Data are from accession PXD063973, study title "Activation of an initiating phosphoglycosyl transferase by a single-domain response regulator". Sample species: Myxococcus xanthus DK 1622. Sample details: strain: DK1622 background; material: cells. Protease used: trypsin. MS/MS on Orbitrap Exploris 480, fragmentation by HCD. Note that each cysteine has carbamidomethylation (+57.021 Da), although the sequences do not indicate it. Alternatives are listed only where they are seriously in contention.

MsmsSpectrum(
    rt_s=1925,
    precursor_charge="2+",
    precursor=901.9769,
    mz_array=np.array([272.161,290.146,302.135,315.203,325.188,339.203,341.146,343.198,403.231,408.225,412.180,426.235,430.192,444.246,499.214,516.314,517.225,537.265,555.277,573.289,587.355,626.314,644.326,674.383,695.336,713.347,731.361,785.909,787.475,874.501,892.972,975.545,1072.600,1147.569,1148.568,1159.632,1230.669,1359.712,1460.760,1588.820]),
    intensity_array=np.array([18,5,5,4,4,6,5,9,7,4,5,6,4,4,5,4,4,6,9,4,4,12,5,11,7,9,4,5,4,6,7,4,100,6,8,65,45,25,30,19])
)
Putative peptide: TIGATEASPTSLSALLDR
Certainty: 99%
Not ruled out: none
Chemical formula: C76H131N21O29; Error: -1.6 ppm; Protein: Uncharacterized protein (MXAN_7136, Q1CWH4)
Assigned peaks: b3 272.161 | y2 290.146 | int. ATE 302.135 | a4 315.203 | b4-18 325.188 | b4 343.198 | y3 403.231 | b5-18 426.235 | b5 444.246 | y4 516.314 | b6-18 555.277 | b6 573.289 | y5 587.355 | b7-18 626.314 | b7 644.326 | y6 674.383 | b8-18 713.347 | b8 731.361 | y16-18^2 785.909 | y7 787.475 | y8 874.501 | prec-18^2 892.972 | y9 975.545 | y10 1072.600 | y11 1159.632 | y12 1230.669 | y13 1359.712 | y14 1460.760 | y16 1588.820